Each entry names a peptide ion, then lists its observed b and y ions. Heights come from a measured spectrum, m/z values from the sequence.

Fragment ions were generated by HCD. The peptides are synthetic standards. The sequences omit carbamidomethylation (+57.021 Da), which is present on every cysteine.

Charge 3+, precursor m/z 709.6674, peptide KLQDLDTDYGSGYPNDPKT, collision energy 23
120.066(700) (y1)
336.172(2900) (y6²⁺)
345.213(4500) (y3)
370.245(600) (b3)
417.703(800) (y7²⁺)
465.232(600) (b8²⁺)
489.730(400) (y9²⁺)
518.241(600) (y10²⁺)
546.764(700) (b9²⁺)
575.275(700) (b10²⁺)
598.356(400) (b5)
599.772(700) (y11²⁺)
618.791(500) (b11²⁺)
647.302(800) (b12²⁺)
671.336(10000) (y6)
713.383(800) (b6)
728.833(900) (b13²⁺)
814.430(500) (b7)
834.399(1600) (y7)
891.421(2200) (y8)
891.894(700) (b16²⁺)
929.457(4399) (b8)
940.421(600) (b17²⁺)
978.453(1200) (y9)
1035.474(1700) (y10)
1092.521(1000) (b9)
1149.542(900) (b10)
1293.596(1100) (b12)
1456.659(400) (b13)

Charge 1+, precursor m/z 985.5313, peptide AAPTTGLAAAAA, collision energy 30
240.134(500) (b3)
341.182(400) (b4)
374.203(1899) (y5)
487.287(700) (y6)
499.251(1400) (b6)
612.335(8799) (b7)
683.372(10000) (b8)
754.409(6699) (b9)
825.446(3601) (b10)
896.484(1200) (b11)

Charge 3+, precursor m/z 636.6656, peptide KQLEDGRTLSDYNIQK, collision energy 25
147.113(2593) (y1)
257.161(1852) (b2)
275.171(1852) (y2)
370.245(370) (b3)
388.255(370) (y3)
521.288(370) (b9²⁺)
614.314(3704) (b5)
619.330(370) (y10²⁺)
622.318(3704) (b11²⁺)
647.841(10000) (y11²⁺)
665.362(1852) (y5)
703.849(1482) (b12²⁺)
705.355(1111) (y12²⁺)
760.871(5928) (b13²⁺)
769.876(2222) (y13²⁺)
817.413(3333) (b14²⁺)
826.418(9629) (y14²⁺)
867.421(741) (y7)
881.442(2964) (b15²⁺)
890.447(8521) (y15²⁺)

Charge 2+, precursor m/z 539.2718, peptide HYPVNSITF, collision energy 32
166.086(9165) (y1)
267.134(10000) (y2)
301.130(7500) (b2)
349.666(833) (b6²⁺)
456.732(1666) (b8²⁺)
497.251(2500) (b4)
611.294(3333) (b5)
698.326(5835) (b6)
811.410(2500) (b7)

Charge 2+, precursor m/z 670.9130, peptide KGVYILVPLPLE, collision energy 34
148.060(800) (y1)
261.145(2000) (y2)
285.192(300) (b3)
358.197(10000) (y3)
387.250(500) (b7²⁺)
435.776(800) (b8²⁺)
448.255(400) (b4)
471.281(300) (y4)
540.844(200) (b10²⁺)
561.340(1200) (b5)
568.334(800) (y5)
667.403(200) (y6)
674.424(1700) (b6)
773.492(5400) (b7)
870.545(700) (b8)
983.629(5298) (b9)

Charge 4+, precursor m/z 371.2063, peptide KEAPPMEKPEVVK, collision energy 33
147.113(3201) (y1)
246.181(1600) (y2)
258.145(1300) (b2)
286.176(300) (y5²⁺)
329.182(10000) (b3)
345.250(1200) (y3)
350.224(300) (y6²⁺)
352.863(100) (y9³⁺)
385.214(200) (y10³⁺)
414.745(100) (y7²⁺)
426.235(4600) (b4)
474.292(500) (y4)
480.265(1100) (y8²⁺)
523.287(200) (b5)
528.792(800) (y9²⁺)
571.345(6201) (y5)
699.440(1500) (y6)
828.483(1200) (y7)
959.523(600) (y8)